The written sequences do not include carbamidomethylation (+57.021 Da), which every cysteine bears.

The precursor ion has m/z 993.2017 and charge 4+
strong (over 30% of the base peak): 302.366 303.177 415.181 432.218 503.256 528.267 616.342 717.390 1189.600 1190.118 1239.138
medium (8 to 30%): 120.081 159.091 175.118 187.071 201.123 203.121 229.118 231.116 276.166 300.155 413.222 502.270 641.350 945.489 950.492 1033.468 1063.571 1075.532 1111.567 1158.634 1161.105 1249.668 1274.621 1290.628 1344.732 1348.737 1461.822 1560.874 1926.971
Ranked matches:
#1 DAIDIISDLESWNDELSQQMNDFDTEDLTIAEQR	probable, 90%
Modifications: none; Molecular formula: C167H257N43O67S; Theoretical neutral mass: 3968.7746 Da; Error: +0.8 ppm; Explained intensity: 52%; Bond coverage: 12 of 33; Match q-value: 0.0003
Annotation:
175.12: y1
303.18: y2
432.22: y3
503.26: y4
616.34: y5
717.39: y6
945.49: y8
187.07: b2
300.16: b3
415.18: b4
528.27: b5
641.35: b6
201.12: int. IS
229.12: int. ID
120.08: Imm-F
159.09: Imm-W

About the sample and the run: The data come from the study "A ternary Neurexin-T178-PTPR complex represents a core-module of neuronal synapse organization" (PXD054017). The study covers Mus musculus and Rattus norvegicus. Sample conditions: material: brain membrane fraction; treatment: none (input membranes); method: Q Exactive HF-X, HCD top25. Cleavage enzyme: trypsin. Precursor fragmentation: HCD.